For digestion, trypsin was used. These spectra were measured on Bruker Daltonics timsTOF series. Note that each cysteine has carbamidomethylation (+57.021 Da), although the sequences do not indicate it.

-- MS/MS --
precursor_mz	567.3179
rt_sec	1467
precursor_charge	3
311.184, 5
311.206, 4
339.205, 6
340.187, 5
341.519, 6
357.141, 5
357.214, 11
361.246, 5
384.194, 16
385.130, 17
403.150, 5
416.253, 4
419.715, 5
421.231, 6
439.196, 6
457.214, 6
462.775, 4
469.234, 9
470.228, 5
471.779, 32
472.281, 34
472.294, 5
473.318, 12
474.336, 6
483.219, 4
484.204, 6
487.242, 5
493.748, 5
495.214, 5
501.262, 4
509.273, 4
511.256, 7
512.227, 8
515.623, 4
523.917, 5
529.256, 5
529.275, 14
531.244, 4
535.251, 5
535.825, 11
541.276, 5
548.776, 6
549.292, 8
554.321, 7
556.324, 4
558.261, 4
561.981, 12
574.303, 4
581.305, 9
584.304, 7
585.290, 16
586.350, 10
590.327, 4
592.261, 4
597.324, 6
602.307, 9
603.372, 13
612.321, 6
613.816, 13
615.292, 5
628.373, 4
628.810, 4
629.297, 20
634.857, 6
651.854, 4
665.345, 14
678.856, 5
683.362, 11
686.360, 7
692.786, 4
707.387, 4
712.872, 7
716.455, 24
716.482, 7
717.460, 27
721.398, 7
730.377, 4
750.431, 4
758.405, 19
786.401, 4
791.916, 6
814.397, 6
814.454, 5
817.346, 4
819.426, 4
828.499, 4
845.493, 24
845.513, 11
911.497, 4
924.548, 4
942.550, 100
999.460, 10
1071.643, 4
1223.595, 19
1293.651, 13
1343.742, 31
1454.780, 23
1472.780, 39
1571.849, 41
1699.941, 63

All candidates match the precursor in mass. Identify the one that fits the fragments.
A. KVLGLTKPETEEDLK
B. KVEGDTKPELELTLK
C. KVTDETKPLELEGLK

Answer: B (KVEGDTKPELELTLK). Matched fragment ions of the b and y series: 3 for A, 16 for B and 3 for C.

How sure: almost certain
Annotated peaks:
- b3-18, 339.205
- b3-17, 340.187
- b3, 357.214
- y3, 361.246
- b8-17^2, 419.715
- y8-18^2, 462.775
- y8^2, 471.779
- y8^2 M+1, 472.281
- b5-18, 511.256
- b5-17, 512.227
- b5, 529.256
- y9^2, 535.825
- b10^2, 549.292
- y10^2, 586.350
- y5, 603.372
- b11^2, 613.816
- y11-18^2, 634.857
- PELELT internal, 683.362
- y6, 716.455
- b7, 758.405
- y7, 845.493
- y8-18, 924.548
- y8, 942.550
- y12, 1343.742
- y13-18, 1454.780
- y13, 1472.780
- y14, 1571.849
- precursor, 1699.941